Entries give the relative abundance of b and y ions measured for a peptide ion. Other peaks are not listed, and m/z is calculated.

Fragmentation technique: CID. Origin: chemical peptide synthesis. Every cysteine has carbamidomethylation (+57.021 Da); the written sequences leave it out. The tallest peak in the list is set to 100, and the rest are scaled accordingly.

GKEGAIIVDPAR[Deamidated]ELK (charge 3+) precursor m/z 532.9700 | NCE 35
mz 186.124 intens 8.00 = b2
mz 195.123 intens 2.00 = y3++
mz 260.197 intens 5.00 = y2
mz 278.658 intens 2.00 = b6++
mz 315.166 intens 3.00 = b3
mz 335.200 intens 16.00 = b7++
mz 357.711 intens 95.02 = y6++
mz 372.188 intens 3.00 = b4
mz 384.734 intens 31.01 = b8++
mz 389.239 intens 10.00 = y3
mz 415.224 intens 50.98 = y7++
mz 442.248 intens 100.00 = b9++
mz 443.225 intens 20.00 = b5
mz 464.759 intens 25.00 = y8++
mz 490.774 intens 13.00 = b10++
mz 521.301 intens 56.98 = y9++
mz 526.293 intens 38.99 = b11++
mz 546.325 intens 11.00 = y4
mz 556.309 intens 28.00 = b6
mz 577.843 intens 4.00 = y10++
mz 604.835 intens 8.00 = b12++
mz 617.362 intens 10.00 = y5
mz 641.872 intens 2.00 = y12++
mz 669.393 intens 52.00 = b7
mz 706.393 intens 7.00 = y13++
mz 714.414 intens 98.00 = y6
mz 725.899 intens 27.00 = b14++
mz 768.461 intens 34.01 = b8
mz 770.441 intens 9.00 = y14++
mz 829.441 intens 73.00 = y7
mz 883.488 intens 41.99 = b9
mz 928.510 intens 20.00 = y8

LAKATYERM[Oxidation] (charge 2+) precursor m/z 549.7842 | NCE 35
mz 166.053 intens 2.00 = y1
mz 185.128 intens 1.00 = b2
mz 313.223 intens 9.00 = b3
mz 322.154 intens 7.00 = y2
mz 384.261 intens 35.01 = b4
mz 451.197 intens 10.00 = y3
mz 457.724 intens 100.00 = y7++
mz 467.261 intens 20.00 = b8++
mz 485.308 intens 11.00 = b5
mz 493.242 intens 35.01 = y8++
mz 614.260 intens 23.00 = y4
mz 648.372 intens 8.00 = b6
mz 715.308 intens 74.02 = y5
mz 777.414 intens 5.00 = b7
mz 786.345 intens 95.02 = y6
mz 914.440 intens 11.00 = y7
mz 933.515 intens 6.00 = b8

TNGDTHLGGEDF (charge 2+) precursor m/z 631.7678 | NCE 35
mz 216.098 intens 17.00 = b2
mz 273.119 intens 2.00 = b3
mz 281.113 intens 29.00 = y2
mz 370.172 intens 3.00 = b7++
mz 388.146 intens 9.00 = b4
mz 410.156 intens 3.00 = y3
mz 467.177 intens 13.00 = y4
mz 489.194 intens 2.00 = b5
mz 491.715 intens 5.00 = b10++
mz 524.199 intens 22.00 = y5
mz 549.228 intens 100.00 = b11++
mz 581.244 intens 14.00 = y11++
mz 637.283 intens 3.00 = y6
mz 739.337 intens 23.00 = b7
mz 774.342 intens 12.00 = y7
mz 796.358 intens 14.00 = b8
mz 853.380 intens 6.00 = b9
mz 875.389 intens 30.00 = y8
mz 982.422 intens 40.99 = b10
mz 990.416 intens 12.00 = y9
mz 1047.438 intens 89.99 = y10
mz 1097.449 intens 14.00 = b11
mz 1161.481 intens 2.00 = y11

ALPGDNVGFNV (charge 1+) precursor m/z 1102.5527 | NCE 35
mz 649.330 intens 3.00 = y6
mz 667.341 intens 5.00 = b7
mz 871.431 intens 7.00 = b9
mz 918.432 intens 100.00 = y9
mz 985.474 intens 5.00 = b10

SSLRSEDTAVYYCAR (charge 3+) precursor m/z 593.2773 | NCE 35
mz 175.071 intens 1.00 = b2
mz 246.156 intens 2.00 = y2
mz 285.129 intens 3.00 = y4++
mz 366.660 intens 31.01 = y5++
mz 406.187 intens 23.00 = y3
mz 416.195 intens 25.00 = y6++
mz 438.707 intens 4.00 = b8++
mz 444.257 intens 1.00 = b4
mz 451.713 intens 4.00 = y7++
mz 474.225 intens 31.01 = b9++
mz 502.237 intens 2.00 = y8++
mz 523.759 intens 64.99 = b10++
mz 569.250 intens 71.00 = y4
mz 605.291 intens 23.00 = b11++
mz 660.331 intens 2.00 = b6
mz 667.788 intens 2.00 = y11++
mz 686.823 intens 20.00 = b12++
mz 732.313 intens 100.00 = y5
mz 766.838 intens 6.00 = b13++
mz 775.358 intens 3.00 = b7
mz 802.357 intens 5.00 = b14++
mz 831.382 intens 26.00 = y6
mz 876.406 intens 3.00 = b8
mz 902.419 intens 2.00 = y7
mz 947.443 intens 35.01 = b9
mz 1046.511 intens 22.00 = b10
mz 1209.575 intens 2.00 = b11

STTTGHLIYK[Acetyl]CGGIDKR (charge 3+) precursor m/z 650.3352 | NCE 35
mz 189.087 intens 3.00 = b2
mz 266.166 intens 1.00 = y4++
mz 294.677 intens 2.00 = y5++
mz 303.214 intens 49.00 = y2
mz 323.188 intens 1.00 = y6++
mz 391.182 intens 5.00 = b4
mz 403.203 intens 7.00 = y7++
mz 406.219 intens 2.00 = b8++
mz 418.241 intens 4.00 = y3
mz 448.204 intens 5.00 = b5
mz 487.751 intens 12.00 = b9++
mz 531.325 intens 9.00 = y4
mz 569.787 intens 26.00 = y9++
mz 572.803 intens 8.00 = b10++
mz 585.263 intens 9.00 = b6
mz 588.346 intens 17.00 = y5
mz 626.329 intens 27.00 = y10++
mz 645.368 intens 9.00 = y6
mz 681.330 intens 5.00 = b12++
mz 682.871 intens 18.99 = y11++
mz 698.347 intens 5.00 = b7
mz 709.840 intens 11.00 = b13++
mz 751.401 intens 26.00 = y12++
mz 766.382 intens 5.00 = b14++
mz 779.912 intens 41.99 = y13++
mz 805.398 intens 25.00 = y7
mz 811.431 intens 20.00 = b8
mz 823.896 intens 33.01 = b15++
mz 830.435 intens 45.00 = y14++
mz 880.959 intens 100.00 = y15++
mz 887.943 intens 8.00 = b16++
mz 931.483 intens 2.00 = y16++
mz 974.494 intens 15.00 = b9
mz 975.504 intens 7.00 = y8
mz 1138.567 intens 4.00 = y9
mz 1144.600 intens 12.00 = b10
mz 1304.630 intens 3.00 = b11

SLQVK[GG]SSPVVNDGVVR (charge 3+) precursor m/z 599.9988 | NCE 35
mz 175.119 intens 3.00 = y1
mz 201.123 intens 11.00 = b2
mz 273.156 intens 2.00 = y5++
mz 274.187 intens 10.00 = y2
mz 329.182 intens 22.00 = b3
mz 330.177 intens 8.00 = y6++
mz 335.698 intens 1.00 = b5++
mz 373.256 intens 4.00 = y3
mz 379.214 intens 2.00 = b6++
mz 379.711 intens 17.00 = y7++
mz 422.730 intens 4.00 = b7++
mz 428.250 intens 25.00 = b4
mz 429.246 intens 10.00 = y8++
mz 430.277 intens 30.00 = y4
mz 471.256 intens 52.98 = b8++
mz 477.772 intens 93.02 = y9++
mz 520.790 intens 13.00 = b9++
mz 521.288 intens 60.01 = y10++
mz 545.304 intens 30.00 = y5
mz 564.804 intens 54.98 = y11++
mz 570.325 intens 24.00 = b10++
mz 627.346 intens 9.00 = b11++
mz 659.347 intens 64.01 = y6
mz 670.388 intens 38.99 = b5
mz 684.859 intens 13.00 = b12++
mz 685.873 intens 89.01 = y12++
mz 713.370 intens 5.00 = b13++
mz 735.407 intens 70.02 = y13++
mz 757.420 intens 17.00 = b6
mz 758.416 intens 45.00 = y7
mz 762.904 intens 8.00 = b14++
mz 799.436 intens 100.00 = y14++
mz 812.439 intens 6.00 = b15++
mz 844.452 intens 30.00 = b7
mz 855.979 intens 4.00 = y15++
mz 857.484 intens 8.00 = y8
mz 941.505 intens 3.00 = b8
mz 954.537 intens 13.00 = y9
mz 1040.573 intens 11.00 = b9
mz 1041.569 intens 5.00 = y10
mz 1139.642 intens 3.00 = b10

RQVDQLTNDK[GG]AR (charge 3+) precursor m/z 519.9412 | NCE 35
mz 175.119 intens 9.00 = y1
mz 244.651 intens 8.00 = y3++
mz 246.156 intens 18.01 = y2
mz 250.135 intens 3.00 = b4++
mz 285.167 intens 6.00 = b2
mz 302.164 intens 7.00 = y4++
mz 314.164 intens 10.00 = b5++
mz 359.186 intens 20.00 = y5++
mz 370.706 intens 15.00 = b6++
mz 384.235 intens 17.00 = b3
mz 409.709 intens 52.98 = y6++
mz 421.230 intens 60.99 = b7++
mz 466.251 intens 21.00 = y7++
mz 478.251 intens 62.99 = b8++
mz 488.294 intens 40.99 = y3
mz 499.262 intens 79.98 = b4
mz 530.281 intens 3.00 = y8++
mz 535.765 intens 8.00 = b9++
mz 587.794 intens 5.00 = y9++
mz 603.321 intens 49.00 = y4
mz 627.321 intens 100.00 = b5
mz 637.328 intens 6.00 = y10++
mz 656.834 intens 11.00 = b10++
mz 692.352 intens 11.00 = b11++
mz 701.358 intens 13.00 = y11++
mz 717.364 intens 85.01 = y5
mz 740.405 intens 58.98 = b6
mz 818.411 intens 54.98 = y6
mz 841.453 intens 17.00 = b7
mz 931.496 intens 4.00 = y7
mz 955.496 intens 3.00 = b8
mz 1070.522 intens 4.00 = b9

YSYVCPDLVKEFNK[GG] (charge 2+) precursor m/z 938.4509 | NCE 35
mz 375.199 intens 16.00 = y2
mz 414.166 intens 12.00 = b3
mz 496.282 intens 4.00 = y7++
mz 513.234 intens 12.00 = b4
mz 522.267 intens 13.00 = y3
mz 553.796 intens 9.00 = y8++
mz 602.322 intens 9.00 = y9++
mz 613.300 intens 4.00 = b10++
mz 651.310 intens 6.00 = y4
mz 673.265 intens 17.00 = b5
mz 682.337 intens 28.00 = y10++
mz 731.872 intens 14.00 = y11++
mz 751.355 intens 5.00 = b12++
mz 770.318 intens 6.00 = b6
mz 779.405 intens 58.01 = y5
mz 808.377 intens 10.00 = b13++
mz 813.403 intens 35.01 = y12++
mz 856.919 intens 13.00 = y13++
mz 878.473 intens 18.99 = y6
mz 885.345 intens 20.00 = b7
mz 991.557 intens 12.00 = y7
mz 998.429 intens 4.00 = b8
mz 1097.497 intens 14.00 = b9
mz 1106.584 intens 6.00 = y8
mz 1203.637 intens 100.00 = y9
mz 1225.592 intens 4.00 = b10
mz 1354.635 intens 13.00 = b11
mz 1363.667 intens 50.98 = y10
mz 1462.736 intens 8.00 = y11
mz 1501.703 intens 11.00 = b12
mz 1615.746 intens 18.01 = b13

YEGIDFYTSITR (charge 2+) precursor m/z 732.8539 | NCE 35
mz 276.167 intens 4.00 = y2
mz 293.113 intens 21.00 = b2
mz 350.135 intens 18.99 = b3
mz 389.251 intens 4.00 = y3
mz 463.219 intens 10.00 = b4
mz 476.283 intens 14.00 = y4
mz 577.330 intens 29.00 = y5
mz 578.246 intens 18.99 = b5
mz 586.801 intens 2.00 = y10++
mz 651.322 intens 4.00 = y11++
mz 725.314 intens 1.00 = b6
mz 740.394 intens 38.99 = y6
mz 887.462 intens 37.99 = y7
mz 888.377 intens 21.00 = b7
mz 989.425 intens 4.00 = b8
mz 1002.489 intens 100.00 = y8
mz 1115.573 intens 6.00 = y9
mz 1172.595 intens 64.99 = y10
mz 1189.541 intens 2.00 = b10
mz 1301.637 intens 1.00 = y11

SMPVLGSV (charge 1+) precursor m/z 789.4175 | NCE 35
mz 316.133 intens 1.00 = b3
mz 375.224 intens 6.00 = y4
mz 415.201 intens 7.00 = b4
mz 474.292 intens 1.00 = y5
mz 528.285 intens 20.00 = b5
mz 571.345 intens 100.00 = y6
mz 585.307 intens 17.00 = b6
mz 672.339 intens 52.00 = b7